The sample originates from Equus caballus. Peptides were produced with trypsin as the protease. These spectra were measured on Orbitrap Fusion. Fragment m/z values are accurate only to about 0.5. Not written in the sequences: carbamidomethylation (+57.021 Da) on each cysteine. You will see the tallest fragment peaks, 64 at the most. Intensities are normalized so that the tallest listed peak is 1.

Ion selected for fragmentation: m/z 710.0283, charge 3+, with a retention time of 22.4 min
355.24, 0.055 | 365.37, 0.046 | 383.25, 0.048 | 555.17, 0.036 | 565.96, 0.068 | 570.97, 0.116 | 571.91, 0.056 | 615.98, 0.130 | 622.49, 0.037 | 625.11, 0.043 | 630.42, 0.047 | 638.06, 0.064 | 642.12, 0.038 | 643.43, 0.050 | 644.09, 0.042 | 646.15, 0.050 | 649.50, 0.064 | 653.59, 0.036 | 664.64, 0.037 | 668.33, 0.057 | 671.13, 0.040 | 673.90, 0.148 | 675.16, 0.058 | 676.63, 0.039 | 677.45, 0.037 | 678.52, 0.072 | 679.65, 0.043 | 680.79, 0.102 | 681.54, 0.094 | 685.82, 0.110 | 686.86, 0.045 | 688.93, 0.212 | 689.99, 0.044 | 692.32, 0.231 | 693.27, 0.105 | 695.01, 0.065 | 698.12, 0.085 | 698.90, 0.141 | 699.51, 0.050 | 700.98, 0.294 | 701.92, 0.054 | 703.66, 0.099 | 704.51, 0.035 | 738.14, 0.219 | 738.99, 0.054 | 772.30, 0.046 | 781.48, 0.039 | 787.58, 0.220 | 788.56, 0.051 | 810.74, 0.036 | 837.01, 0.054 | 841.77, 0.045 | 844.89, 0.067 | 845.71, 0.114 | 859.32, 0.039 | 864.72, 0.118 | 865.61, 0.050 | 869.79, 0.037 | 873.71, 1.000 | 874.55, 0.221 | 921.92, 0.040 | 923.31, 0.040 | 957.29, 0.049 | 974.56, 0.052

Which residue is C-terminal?
K, lysine.

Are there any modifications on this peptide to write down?
Reportable modification: yes; cyclisation to pyroglutamate on the N-terminus and oxidation on M14.

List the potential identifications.
(pyro)-QATVGDVNTERPGM(ox)LDLKGK (prob. 99%)

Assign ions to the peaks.
y16++ = 873.71 | y14++ = 787.58 | y13++ = 738.14 | y17+++ = 615.98 | y12++ = 680.79 | y9+ = 974.56 | b4+ = 383.25 | b6+ = 555.17

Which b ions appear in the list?
b4 and b6.

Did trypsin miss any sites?
The sequence shows 1: after K18.

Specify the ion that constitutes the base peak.
m/z 873.71 corresponds to y16++, i.e. the last 16 residues (GDVNTERPGMLDLKGK), charge 2+.

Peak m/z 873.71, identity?
For m/z 873.71, the assignment is y16++: the last 16 residues (GDVNTERPGMLDLKGK), charge 2+.